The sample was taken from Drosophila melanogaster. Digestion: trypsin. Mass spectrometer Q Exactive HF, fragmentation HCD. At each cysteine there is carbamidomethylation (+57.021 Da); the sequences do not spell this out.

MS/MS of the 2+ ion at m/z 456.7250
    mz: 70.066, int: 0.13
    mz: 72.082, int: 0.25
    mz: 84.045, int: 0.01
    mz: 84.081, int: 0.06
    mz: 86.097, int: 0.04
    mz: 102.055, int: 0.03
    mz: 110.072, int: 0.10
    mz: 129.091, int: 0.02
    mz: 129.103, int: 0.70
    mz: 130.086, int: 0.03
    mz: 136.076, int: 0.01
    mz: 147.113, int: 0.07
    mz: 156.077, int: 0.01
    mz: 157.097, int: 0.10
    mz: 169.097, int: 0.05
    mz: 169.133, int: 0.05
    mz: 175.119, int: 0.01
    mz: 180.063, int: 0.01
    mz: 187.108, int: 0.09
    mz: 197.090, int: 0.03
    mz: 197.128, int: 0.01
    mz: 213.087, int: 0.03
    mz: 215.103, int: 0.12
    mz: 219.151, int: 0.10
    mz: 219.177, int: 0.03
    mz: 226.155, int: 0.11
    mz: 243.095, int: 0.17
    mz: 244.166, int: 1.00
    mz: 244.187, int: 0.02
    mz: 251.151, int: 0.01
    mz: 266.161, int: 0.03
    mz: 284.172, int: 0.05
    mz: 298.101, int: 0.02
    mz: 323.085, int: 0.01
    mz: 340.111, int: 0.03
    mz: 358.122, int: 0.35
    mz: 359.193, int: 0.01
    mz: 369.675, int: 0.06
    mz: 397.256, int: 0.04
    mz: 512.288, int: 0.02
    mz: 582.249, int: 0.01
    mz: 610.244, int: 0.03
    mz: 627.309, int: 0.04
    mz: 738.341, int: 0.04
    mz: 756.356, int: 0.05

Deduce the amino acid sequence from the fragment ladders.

The precursor sits at m/z 456.7250 with charge 2+, so the neutral mass is 911.435 Da.

The y-ion series, read from the C-terminus, with a start of 19.018 (water plus a proton):
y1 147.113: +128.095 = K
y2 284.172: +137.059 = H
y3 397.256: +113.084 = L/I
y4 512.288: +115.032 = D
y5 627.309: +115.021 = D
y6 756.356: +129.047 = E
Last y ion to MH+: 156.09 = a gap consistent with R, or G + V

These singly charged ions give only part of the sequence: [156.09 Da]EDDLHK. Any L could be I.

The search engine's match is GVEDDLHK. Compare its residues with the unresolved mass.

156.09: GV, 156.090 by calculation
Whole peptide: calculated 911.435 Da, measured 911.435.

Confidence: high
Ion assignments:
| m/z | ion |
|---|---|
| 72.082 | imm V |
| 84.045 | imm E-H2O |
| 84.081 | imm K-NH3 |
| 86.097 | imm L/I |
| 102.055 | imm E |
| 110.072 | imm H |
| 129.103 | a2 |
| 130.086 | y1-NH3 |
| 147.113 | y1 |
| 157.097 | b2 |
| 266.161 | y2-H2O |
| 284.172 | y2 |
| 369.675 | y6-H2O++ |
| 397.256 | y3 |
| 512.288 | y4 |
| 627.309 | y5 |
| 738.341 | y6-H2O |
| 756.356 | y6 |